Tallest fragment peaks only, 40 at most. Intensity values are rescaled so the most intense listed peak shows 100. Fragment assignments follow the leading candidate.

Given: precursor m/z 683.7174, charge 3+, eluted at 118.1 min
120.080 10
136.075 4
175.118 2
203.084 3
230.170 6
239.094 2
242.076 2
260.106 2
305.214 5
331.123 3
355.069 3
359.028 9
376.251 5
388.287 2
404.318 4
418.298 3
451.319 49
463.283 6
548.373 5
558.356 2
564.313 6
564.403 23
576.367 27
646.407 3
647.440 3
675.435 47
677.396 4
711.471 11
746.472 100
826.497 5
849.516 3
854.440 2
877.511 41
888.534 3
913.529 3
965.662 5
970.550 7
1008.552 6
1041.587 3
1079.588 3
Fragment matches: immonium F at 120.080, AM internal at 203.084, MAG internal at 260.106, intact tag at 305.214, AGSD internal at 331.123, b1 at 376.251, y1 at 451.319, b2 at 463.283, a3 at 548.373, b3-H2O at 558.356, y2 at 564.403, b3 at 576.367, a4 at 647.440, b4 at 675.435, y3 at 711.471, b5 at 746.472, y4 at 826.497, a6 at 849.516, b6 at 877.511, y5 at 913.529, y6 at 970.550, b7 at 1008.552, y7 at 1041.587, b8 at 1079.588
Peptide call: [TMTpro]-ASLVAMMAGSDFIK[TMTpro]
Certainty: 99%
PTMs: a TMTpro tag on the N-terminus and a TMTpro tag on K14; Formula: C79[13C]14H155N17[15N]4O25S2; Calculated monoisotopic mass: 2048.1296 Da; Intensity explained: 86%; Bonds covered: 13 of 13; Protein: Deoxyribose-phosphate aldolase (Dera, Q91YP3); Location: 205-218; Neutral mass: 2048.130 Da

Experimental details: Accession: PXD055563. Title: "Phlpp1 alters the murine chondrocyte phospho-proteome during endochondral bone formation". Source species: Mus musculus. Sample details: material: chondrocytes; extract: total protein (unenriched); fraction: 10. Digestion protease: trypsin. Tandem mass spectra were obtained on Orbitrap Fusion Lumos.